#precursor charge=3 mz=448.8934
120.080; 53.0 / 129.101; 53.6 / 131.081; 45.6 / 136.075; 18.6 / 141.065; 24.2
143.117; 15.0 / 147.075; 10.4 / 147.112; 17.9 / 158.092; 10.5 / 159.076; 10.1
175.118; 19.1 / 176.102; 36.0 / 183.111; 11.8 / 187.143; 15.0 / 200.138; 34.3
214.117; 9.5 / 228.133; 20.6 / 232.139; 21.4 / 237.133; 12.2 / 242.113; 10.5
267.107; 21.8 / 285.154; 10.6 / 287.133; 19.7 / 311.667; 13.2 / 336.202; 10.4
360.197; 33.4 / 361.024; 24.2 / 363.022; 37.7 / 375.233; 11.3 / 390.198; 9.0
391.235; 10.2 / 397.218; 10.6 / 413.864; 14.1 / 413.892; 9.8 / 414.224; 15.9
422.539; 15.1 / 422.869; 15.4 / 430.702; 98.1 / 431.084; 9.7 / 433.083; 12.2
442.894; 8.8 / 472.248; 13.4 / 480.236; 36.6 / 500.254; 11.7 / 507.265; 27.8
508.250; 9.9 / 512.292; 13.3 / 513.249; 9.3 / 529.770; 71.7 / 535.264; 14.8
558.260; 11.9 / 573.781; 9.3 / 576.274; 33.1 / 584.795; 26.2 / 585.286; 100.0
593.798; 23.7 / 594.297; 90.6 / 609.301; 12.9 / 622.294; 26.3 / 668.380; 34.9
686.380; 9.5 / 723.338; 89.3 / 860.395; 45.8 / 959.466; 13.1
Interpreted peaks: 175.12 (y1); 232.14 (y2); 360.20 (y3); 507.27 (y4); 594.30 (y5); 723.34 (y6); 860.40 (y7); 430.70 (y7(2+)); 959.47 (y8); 480.24 (y8(2+)); 529.77 (y9(2+)); 593.80 (y10(2+)); 159.08 (b1); 287.13 (b2); 311.67 (b5(2+)); 158.09 (y1-NH3); 584.80 (y10-H2O(2+)); 585.29 (y10-NH3(2+)); 131.08 (a1); 200.14 (int(QV-CO)); 228.13 (int(QV)); 237.13 (int(VH)); 267.11 (int(HE)); 336.20 (int(VVH)); 120.08 (imm F)
Top hit: [Carbamidomethyl]-TQVVHESFQGR, good
Mods: carbamidomethylation on the N-terminus; Chemical formula: C57H89N19O19; Explained intensity: 59%; Source protein: Myelin-associated glycoprotein (MAG, P20916); Residues: 78-88; Organism: Homo sapiens

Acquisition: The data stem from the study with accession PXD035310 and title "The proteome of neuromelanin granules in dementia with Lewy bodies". The specimen is from Homo sapiens. Peptides were produced with trypsin as the protease. Instrument and fragmentation method: Orbitrap Fusion Lumos, HCD.